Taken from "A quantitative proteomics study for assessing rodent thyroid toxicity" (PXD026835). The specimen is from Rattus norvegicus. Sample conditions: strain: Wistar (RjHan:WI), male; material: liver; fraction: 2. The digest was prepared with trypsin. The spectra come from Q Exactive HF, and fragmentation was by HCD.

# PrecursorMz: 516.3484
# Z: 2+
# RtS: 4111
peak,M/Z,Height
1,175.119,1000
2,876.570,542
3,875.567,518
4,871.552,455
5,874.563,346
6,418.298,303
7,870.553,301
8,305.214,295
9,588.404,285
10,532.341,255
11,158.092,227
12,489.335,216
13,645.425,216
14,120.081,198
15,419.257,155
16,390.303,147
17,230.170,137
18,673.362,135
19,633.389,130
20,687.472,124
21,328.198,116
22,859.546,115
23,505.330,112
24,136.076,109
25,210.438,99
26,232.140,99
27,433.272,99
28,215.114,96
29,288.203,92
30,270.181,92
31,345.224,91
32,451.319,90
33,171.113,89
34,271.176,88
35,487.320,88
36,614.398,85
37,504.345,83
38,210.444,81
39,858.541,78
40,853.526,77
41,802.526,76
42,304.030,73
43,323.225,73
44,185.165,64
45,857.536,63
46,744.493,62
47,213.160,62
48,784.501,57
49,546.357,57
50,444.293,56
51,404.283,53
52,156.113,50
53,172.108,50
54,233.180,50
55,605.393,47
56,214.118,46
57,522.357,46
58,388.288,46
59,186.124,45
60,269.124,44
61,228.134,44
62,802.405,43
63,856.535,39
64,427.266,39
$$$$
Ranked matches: {"(+304.21)-IAVVLGR": "99%"}
Modifications: a TMTpro tag on the N-terminus
Formula: C41[13C]7H87N11[15N]2O11
Calculated monoisotopic mass: 1030.6824 Da
Protein match: Acyl-CoA dehydrogenase family member 11 (Acad11, B3DMA2)
Measured neutral mass: 1030.682 Da
Order not shown by the fragments: none
Explained peaks: 158.092 is y1-NH3, 175.119 is y1, 215.114 is y2-NH3, 232.140 is y2, 270.181 is internal AVV, 305.214 is cleaved tag, 328.198 is y3-NH3, 345.224 is y3, 390.303 is a1, 418.298 is b1, 427.266 is y4-NH3, 444.293 is y4, 489.335 is b2, 588.404 is b3, 614.398 is y6, 687.472 is b4